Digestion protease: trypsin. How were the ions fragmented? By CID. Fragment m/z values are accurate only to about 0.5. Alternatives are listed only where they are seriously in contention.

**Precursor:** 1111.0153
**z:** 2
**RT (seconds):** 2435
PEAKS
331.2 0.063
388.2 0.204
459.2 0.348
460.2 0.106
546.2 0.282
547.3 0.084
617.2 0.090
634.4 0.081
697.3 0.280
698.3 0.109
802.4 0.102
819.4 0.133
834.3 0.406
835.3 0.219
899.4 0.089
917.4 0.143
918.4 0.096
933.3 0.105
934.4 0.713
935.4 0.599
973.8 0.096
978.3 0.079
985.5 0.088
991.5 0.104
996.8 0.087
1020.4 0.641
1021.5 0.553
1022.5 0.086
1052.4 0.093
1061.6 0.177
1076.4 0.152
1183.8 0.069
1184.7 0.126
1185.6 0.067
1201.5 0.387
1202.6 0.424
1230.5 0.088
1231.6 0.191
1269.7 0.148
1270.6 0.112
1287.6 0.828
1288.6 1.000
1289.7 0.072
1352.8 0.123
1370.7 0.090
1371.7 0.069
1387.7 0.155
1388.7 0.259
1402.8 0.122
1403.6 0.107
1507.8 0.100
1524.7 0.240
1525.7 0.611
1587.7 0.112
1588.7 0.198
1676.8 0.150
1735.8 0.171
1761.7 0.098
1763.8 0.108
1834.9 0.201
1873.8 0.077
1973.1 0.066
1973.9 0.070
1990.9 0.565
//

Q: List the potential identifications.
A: TKEQFGQDGPISVHC[Trioxidation]SAGVGR
Estimated confidence: high, 90%

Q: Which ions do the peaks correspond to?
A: [(1288.6, "b12"), (1287.6, "y13"), (934.4, "b8"), (1020.4, "y10"), (834.3, "y8"), (1201.5, "b11"), (459.2, "y5"), (546.2, "y6"), (697.3, "y7"), (1524.7, "b14"), (835.3, "y8 isotope"), (388.2, "y4"), (1387.7, "b13"), (917.4, "b8-NH3"), (819.4, "b7"), (1587.7, "y16"), (698.3, "y7 isotope"), (460.2, "y5 isotope"), (933.3, "y9"), (991.5, "b9"), (802.4, "b7-NH3"), (918.4, "b8-NH3 isotope"), (617.2, "b5-NH3"), (1370.7, "b13-NH3"), (1230.5, "y12"), (547.3, "y6 isotope"), (634.4, "b5"), (1873.8, "b18-NH3"), (1289.7, "b12 isotope"), (1371.7, "b13-NH3 isotope")]

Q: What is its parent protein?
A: Receptor-type tyrosine-protein phosphatase S (Ptprs, B0V2N1, Mus musculus), residues 1825 to 1845 (other genes whose proteins hold it: 5).

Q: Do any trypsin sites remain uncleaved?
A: Yes: after K2 (1 in all).